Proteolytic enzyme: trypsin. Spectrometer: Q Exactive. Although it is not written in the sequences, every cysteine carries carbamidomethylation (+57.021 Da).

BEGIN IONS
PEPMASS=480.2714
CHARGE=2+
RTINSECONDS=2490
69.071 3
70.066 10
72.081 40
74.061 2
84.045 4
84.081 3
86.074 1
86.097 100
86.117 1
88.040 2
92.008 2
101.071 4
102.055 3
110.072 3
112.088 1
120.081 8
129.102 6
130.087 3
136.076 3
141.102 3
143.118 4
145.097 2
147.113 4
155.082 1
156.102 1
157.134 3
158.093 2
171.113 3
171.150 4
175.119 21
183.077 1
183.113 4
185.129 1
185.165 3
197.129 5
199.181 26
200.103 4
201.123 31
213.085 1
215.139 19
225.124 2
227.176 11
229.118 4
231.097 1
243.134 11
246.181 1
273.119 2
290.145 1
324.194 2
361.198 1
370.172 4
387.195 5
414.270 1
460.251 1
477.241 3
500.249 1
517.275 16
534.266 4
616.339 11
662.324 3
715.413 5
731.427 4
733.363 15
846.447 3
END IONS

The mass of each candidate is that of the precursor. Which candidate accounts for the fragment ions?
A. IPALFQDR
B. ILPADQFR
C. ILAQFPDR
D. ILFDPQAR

Chosen: C (ILAQFPDR). Ion types: b and y; matched: 3 for A, 4 for B, 8 for C and 4 for D.

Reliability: 99%
Interpreted peaks: 175.119: y1, 290.145: y2, 387.195: y3, 534.266: y4, 662.324: y5, 733.363: y6, 846.447: y7, 227.176: b2, 158.093: y1-NH3, 273.119: y2-NH3, 370.172: y3-NH3, 199.181: a2, 157.134: internal LA-CO, 185.129: internal LA, 200.103: internal AQ, 213.085: internal PD, 460.251: internal LAQF, 70.066: imm. P, 84.045: imm. Q-NH3, 86.097: imm. L/I, 88.040: imm. D, 101.071: imm. Q, 112.088: imm. R-NH3, 120.081: imm. F